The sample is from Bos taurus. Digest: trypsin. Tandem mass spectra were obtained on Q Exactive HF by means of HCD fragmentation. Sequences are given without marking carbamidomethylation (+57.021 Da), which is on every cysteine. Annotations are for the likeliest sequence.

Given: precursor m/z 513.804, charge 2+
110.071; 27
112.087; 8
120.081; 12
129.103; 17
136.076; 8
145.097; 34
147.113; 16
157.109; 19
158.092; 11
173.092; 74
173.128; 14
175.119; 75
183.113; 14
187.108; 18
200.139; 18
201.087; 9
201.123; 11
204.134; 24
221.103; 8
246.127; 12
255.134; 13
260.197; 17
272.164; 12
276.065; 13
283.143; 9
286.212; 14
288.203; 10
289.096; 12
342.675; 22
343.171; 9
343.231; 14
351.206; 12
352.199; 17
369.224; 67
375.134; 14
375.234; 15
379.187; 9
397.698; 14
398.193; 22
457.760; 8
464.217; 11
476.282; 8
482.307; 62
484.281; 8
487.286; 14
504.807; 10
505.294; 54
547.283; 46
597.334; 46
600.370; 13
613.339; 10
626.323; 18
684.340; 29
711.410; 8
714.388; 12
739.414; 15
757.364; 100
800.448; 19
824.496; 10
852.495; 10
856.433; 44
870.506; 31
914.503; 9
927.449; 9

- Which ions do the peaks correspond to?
  175.119 [y1], 288.203 [y2], 870.506 [y8], 626.323 [b6], 739.414 [b7], 852.495 [b8], 157.109 [y1-18], 158.092 [y1-17], 824.496 [a8], 504.807 [precursor-18^2], 505.294 [precursor-17^2], 112.087 [imm(R-17)]

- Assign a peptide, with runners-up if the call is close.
  RPTAAELLR (0.99)
Probably co-isolated: TAVCDIPPR [z=2] - 173.092 [b2], 369.224 [y3], 482.307 [y4], 597.334 [y5], 757.364 [y6], 856.433 [y7]